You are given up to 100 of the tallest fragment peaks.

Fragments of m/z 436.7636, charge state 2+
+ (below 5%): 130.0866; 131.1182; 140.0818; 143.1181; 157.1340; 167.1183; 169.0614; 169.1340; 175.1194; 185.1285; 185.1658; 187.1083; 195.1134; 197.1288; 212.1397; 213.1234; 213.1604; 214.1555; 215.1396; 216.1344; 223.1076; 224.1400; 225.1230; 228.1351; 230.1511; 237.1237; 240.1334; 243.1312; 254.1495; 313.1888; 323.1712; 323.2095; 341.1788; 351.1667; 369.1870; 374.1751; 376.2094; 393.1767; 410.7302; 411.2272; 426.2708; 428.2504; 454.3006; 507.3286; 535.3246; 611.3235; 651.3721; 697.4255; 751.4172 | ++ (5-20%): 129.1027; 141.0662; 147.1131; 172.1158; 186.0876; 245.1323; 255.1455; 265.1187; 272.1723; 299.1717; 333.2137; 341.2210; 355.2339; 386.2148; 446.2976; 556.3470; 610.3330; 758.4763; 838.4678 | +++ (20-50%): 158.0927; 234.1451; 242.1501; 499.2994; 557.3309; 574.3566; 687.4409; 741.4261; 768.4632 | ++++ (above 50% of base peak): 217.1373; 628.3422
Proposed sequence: NALQLVSK 99%
Elemental formula: C38H69N11O12
Theoretical neutral mass: 871.5127 Da
Mass error: -0.1 ppm
Matched intensity: 38%
Order taken from the database: none
Peak assignments: y1-H2O = 129.1027; y1-NH3 = 130.0866; y1 = 147.1131; a2 = 158.0927; b2-NH3 = 169.0614; b2 = 186.0876; y4-NH3 2+ = 215.1396; y2-H2O = 216.1344; y2 = 234.1451; b3 = 299.1717; int. ALQ = 313.1888; y3 = 333.2137; int. QLV = 341.2210; int. LQL = 355.2339; int. ALQL = 426.2708; precursor-NH3 2+ = 428.2504; y4 = 446.2976; int. LQLV = 454.3006; y5-H2O = 556.3470; y5-NH3 = 557.3309; y5 = 574.3566; y6 = 687.4409; y7 = 758.4763

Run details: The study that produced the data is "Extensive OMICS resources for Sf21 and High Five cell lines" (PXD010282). Species listed for the study: Spodoptera frugiperda and Trichoplusia ni. Sample conditions: strain: High Five; material: cells; extract: tryptic peptides, high pH reversed-phase prefractionated; method: MaxQuant Andromeda peak list, HCD FTMS. Proteins were subjected to digestion with trypsin. These are deconvoluted peaks, so an ion of higher charge, the precursor included, can appear at its 1+ m/z.